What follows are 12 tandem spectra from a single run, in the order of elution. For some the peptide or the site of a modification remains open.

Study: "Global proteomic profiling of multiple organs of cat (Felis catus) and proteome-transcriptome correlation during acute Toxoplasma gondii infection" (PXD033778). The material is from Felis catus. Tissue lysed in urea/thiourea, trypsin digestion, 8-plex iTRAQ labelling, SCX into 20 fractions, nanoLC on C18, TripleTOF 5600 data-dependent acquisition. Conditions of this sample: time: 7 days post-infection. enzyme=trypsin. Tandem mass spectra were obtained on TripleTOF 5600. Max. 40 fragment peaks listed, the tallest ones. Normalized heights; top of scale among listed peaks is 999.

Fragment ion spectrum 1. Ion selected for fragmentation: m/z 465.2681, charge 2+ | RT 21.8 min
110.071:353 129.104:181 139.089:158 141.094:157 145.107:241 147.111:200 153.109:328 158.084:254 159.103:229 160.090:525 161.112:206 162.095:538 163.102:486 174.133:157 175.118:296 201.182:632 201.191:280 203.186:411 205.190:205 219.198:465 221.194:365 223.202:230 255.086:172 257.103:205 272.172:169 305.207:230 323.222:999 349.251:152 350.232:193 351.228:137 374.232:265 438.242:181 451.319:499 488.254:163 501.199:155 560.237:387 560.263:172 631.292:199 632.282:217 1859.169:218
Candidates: unknown

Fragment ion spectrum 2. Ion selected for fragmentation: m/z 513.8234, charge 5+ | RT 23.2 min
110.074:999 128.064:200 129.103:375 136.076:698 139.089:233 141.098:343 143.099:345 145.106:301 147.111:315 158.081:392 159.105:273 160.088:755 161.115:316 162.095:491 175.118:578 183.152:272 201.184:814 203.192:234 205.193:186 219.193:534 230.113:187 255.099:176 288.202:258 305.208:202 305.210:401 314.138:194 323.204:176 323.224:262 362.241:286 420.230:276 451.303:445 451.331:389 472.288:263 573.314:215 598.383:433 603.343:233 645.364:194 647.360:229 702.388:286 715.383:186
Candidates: no confident match

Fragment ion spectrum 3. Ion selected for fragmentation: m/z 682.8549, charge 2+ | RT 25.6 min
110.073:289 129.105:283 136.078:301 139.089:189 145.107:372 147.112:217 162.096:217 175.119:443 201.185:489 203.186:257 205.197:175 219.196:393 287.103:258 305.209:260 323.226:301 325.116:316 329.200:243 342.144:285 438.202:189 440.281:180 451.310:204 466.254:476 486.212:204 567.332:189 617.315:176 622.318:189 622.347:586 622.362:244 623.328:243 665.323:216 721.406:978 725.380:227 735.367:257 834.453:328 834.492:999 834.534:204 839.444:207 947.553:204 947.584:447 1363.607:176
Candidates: unidentified

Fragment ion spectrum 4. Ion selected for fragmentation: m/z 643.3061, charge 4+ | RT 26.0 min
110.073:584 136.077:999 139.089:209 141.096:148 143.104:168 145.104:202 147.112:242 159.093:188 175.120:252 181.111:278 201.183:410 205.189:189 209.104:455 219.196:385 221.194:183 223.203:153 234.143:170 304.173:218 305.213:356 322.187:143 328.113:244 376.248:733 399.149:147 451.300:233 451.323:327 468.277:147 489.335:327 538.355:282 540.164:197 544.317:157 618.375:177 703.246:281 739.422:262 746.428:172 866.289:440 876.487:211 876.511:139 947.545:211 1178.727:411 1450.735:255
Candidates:
1) [iTRAQ8plex]-YTIGHAWTTDYGC[Carbamidomethyl]SDSK[iTRAQ8plex] 60%
Peak annotations: {"110.07": "imm H", "136.08": "imm Y", "159.09": "imm W", "305.21": "tag ion", "451.32": "y1", "468.28": "b1", "538.36": "y2", "739.42": "b4", "876.49": "b5", "1450.74": "b10"}

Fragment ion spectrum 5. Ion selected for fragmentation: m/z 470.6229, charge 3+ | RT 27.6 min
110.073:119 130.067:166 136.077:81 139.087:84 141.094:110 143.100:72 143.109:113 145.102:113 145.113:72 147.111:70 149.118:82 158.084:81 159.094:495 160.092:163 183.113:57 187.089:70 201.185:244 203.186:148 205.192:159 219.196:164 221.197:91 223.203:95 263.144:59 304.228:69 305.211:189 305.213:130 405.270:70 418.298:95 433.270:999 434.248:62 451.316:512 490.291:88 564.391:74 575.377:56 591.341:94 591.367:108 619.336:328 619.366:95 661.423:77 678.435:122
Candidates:
1) [iTRAQ8plex]-ENALNIK[iTRAQ8plex] 40%
2) [iTRAQ8plex]-QVEALNK[iTRAQ8plex] 15%
More than one sequence is compatible with the scan.
Peak annotations, assuming the first: {"305.21": "tag ion", "434.25": "b1", "451.32": "y1", "564.39": "y2", "591.34": "a3", "619.34": "b3", "661.42": "y3-NH3", "678.44": "y3"}

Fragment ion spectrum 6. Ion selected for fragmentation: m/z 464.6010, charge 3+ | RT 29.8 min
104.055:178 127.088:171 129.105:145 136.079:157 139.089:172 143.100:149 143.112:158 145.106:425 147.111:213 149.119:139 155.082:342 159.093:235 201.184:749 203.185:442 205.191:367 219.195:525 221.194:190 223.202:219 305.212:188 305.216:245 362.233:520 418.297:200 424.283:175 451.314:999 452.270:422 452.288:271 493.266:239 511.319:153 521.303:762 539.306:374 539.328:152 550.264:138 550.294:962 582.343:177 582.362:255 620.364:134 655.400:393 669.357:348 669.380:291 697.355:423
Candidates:
1) [iTRAQ8plex]-GMGFLMK[iTRAQ8plex] 90%
Precursor error: -8.2 ppm | Bond coverage: 6 of 6 | Protein's organism: Felis catus
Peak annotations: {"104.06": "imm M", "305.21": "tag ion", "362.23": "b1", "451.31": "y1", "493.27": "b2", "550.29": "b3", "582.36": "y2", "697.36": "b4"}

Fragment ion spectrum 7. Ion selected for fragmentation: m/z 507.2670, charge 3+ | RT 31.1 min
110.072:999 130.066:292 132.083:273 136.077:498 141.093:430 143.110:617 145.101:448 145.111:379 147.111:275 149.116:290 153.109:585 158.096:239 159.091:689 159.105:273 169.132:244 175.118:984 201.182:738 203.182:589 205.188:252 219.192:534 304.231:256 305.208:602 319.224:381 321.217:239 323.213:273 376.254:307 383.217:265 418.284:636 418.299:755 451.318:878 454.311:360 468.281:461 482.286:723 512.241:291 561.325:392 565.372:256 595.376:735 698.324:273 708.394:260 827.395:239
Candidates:
1) [iTRAQ8plex]-LFQEWEAHR 80%
Peak annotations: {"110.07": "imm H", "158.10": "y1-NH3", "159.09": "imm W", "175.12": "y1", "383.22": "y3", "418.30": "b1", "565.37": "b2", "698.32": "y5", "827.40": "y6"}

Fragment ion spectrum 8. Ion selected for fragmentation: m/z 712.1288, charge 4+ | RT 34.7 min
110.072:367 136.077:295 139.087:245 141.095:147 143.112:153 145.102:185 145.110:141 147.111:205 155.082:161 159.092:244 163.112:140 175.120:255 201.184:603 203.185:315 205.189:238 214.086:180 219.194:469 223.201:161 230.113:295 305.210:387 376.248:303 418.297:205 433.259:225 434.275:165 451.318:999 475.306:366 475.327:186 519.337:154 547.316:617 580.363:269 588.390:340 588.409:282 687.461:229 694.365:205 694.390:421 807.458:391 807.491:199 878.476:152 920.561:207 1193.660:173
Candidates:
1) [iTRAQ8plex]-QNFLLFDMTTHPVTNTTEK[iTRAQ8plex] 90%
Precursor error: -2.8 ppm | Bond coverage: 7 of 18 | Protein's organism: Felis catus
Peak annotations: {"110.07": "imm H", "451.32": "y1", "547.32": "b2", "580.36": "y2", "694.39": "b3", "807.46": "b4", "878.48": "y5-H2O", "920.56": "b5", "1193.66": "y8"}

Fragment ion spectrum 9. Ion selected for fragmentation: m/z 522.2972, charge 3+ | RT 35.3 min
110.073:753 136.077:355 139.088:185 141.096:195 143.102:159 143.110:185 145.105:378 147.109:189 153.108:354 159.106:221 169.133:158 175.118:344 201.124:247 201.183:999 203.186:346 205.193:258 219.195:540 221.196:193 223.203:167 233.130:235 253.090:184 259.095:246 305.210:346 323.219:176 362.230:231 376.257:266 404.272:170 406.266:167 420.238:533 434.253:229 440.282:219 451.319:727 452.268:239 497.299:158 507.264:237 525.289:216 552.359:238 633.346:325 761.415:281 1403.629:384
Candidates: no confident match

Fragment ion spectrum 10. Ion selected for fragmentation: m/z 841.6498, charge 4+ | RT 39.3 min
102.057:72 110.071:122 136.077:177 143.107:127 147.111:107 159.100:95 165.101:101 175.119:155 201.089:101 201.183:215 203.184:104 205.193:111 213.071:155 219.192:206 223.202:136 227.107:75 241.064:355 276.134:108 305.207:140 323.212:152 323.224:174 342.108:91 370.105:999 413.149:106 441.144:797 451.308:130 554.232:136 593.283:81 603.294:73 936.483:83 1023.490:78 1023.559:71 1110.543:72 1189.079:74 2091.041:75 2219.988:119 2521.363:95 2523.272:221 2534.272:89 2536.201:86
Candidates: no confident match

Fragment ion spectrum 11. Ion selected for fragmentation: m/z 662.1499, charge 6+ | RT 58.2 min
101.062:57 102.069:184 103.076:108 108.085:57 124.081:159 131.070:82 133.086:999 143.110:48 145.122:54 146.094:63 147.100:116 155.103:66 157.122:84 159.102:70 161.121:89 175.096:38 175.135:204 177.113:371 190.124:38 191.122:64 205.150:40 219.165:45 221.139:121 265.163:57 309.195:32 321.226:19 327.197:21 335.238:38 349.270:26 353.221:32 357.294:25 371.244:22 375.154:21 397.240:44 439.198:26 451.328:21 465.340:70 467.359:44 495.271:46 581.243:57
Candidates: not identified

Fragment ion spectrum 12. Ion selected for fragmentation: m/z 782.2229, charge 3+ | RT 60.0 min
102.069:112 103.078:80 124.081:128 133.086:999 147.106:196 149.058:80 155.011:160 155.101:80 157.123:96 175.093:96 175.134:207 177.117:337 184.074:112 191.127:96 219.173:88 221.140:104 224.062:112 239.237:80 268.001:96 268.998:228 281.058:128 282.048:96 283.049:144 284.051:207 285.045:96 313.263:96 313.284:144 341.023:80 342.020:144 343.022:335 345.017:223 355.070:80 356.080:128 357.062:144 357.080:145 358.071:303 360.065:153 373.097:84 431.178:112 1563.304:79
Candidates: not identified